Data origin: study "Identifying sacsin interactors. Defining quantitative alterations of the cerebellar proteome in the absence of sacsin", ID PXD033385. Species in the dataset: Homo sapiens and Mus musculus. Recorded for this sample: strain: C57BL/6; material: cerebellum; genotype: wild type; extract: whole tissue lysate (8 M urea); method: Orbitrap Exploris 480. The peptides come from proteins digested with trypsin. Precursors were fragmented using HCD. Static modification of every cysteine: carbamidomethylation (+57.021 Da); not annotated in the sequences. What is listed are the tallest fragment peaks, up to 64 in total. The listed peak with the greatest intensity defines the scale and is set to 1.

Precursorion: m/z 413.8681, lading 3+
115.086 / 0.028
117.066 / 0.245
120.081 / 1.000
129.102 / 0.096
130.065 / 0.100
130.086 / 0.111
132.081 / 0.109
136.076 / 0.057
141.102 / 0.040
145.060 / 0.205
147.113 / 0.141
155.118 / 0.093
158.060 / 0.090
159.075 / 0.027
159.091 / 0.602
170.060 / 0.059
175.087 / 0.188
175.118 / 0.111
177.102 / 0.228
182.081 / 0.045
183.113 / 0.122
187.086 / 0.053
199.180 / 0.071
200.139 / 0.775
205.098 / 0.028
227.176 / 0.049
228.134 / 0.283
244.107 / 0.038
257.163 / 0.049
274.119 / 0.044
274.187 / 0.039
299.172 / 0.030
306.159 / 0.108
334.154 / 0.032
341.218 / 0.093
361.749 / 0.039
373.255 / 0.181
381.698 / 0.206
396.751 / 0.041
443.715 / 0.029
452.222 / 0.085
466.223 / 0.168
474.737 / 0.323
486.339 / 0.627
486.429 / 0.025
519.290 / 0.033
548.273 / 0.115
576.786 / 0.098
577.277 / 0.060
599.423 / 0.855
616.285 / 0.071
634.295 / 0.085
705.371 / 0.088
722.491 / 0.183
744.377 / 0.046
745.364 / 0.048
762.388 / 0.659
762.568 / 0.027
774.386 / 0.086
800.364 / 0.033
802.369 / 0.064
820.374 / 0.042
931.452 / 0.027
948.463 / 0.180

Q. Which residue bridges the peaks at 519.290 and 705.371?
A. The distance between the peaks is 186.081, which fits the residue mass of tryptophan (W), 186.079.

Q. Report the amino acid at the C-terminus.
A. Lysine, written K.

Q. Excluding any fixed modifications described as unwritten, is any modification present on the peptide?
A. No reportable modification.

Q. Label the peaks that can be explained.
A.
y1	147.113
y4	519.290
y5	705.371
y6	762.388
y6++	381.698
y7	948.463
y7++	474.737
y8++	548.273
y9++	576.786
b2	145.060
y1-H2O	129.102
y1-NH3	130.086
y6-H2O	744.377
y6-NH3	745.364
y7-NH3	931.452
y7-NH3++	466.223
b3-H2O	274.119
a2	117.066
internal GF-CO	177.102
internal GF	205.098
internal WG	244.107
internal FW-CO	306.159
internal FW	334.154
immonium F	120.081
immonium W	159.091

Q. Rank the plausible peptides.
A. SGFWGWRTDK [0.99]
Another precursor seems to contribute: NLILVVR, 2+, precursor 413.78. Ions: y1 175.118, b2 228.134, y2 274.187, b3 341.218, y3 373.255, y4 486.339, y5 599.423